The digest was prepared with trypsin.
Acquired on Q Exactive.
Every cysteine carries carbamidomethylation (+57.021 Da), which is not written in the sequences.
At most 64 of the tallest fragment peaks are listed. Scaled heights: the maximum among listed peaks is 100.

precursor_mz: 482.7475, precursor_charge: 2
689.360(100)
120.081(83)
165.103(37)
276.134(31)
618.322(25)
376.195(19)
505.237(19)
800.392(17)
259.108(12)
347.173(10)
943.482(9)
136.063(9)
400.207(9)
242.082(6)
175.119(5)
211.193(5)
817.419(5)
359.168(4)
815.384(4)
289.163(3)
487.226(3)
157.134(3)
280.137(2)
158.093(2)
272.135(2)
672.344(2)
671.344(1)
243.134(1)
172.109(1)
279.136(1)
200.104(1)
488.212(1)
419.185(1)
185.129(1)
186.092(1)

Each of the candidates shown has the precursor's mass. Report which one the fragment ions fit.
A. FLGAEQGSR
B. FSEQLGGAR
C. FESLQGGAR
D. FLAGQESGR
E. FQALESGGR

E fits best. Matched b and y ion counts: 2 for A, 2 for B, 2 for C, 2 for D and 9 for E.

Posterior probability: 99%
Ions assigned:
F immonium 120.081
AL-CO internal 157.134
y1-NH3 158.093
QA-CO internal 172.109
y1 175.119
AL internal 185.129
QA internal 200.104
LE internal 243.134
b2-NH3 259.108
y3-NH3 272.135
b2 276.134
y3 289.163
b3 347.173
y4-NH3 359.168
y4 376.195
y8-H2O²⁺ 400.207
y5-H2O 487.226
y5-NH3 488.212
y5 505.237
y6 618.322
y7-H2O 671.344
y7 689.360
y8-NH3 800.392
y8 817.419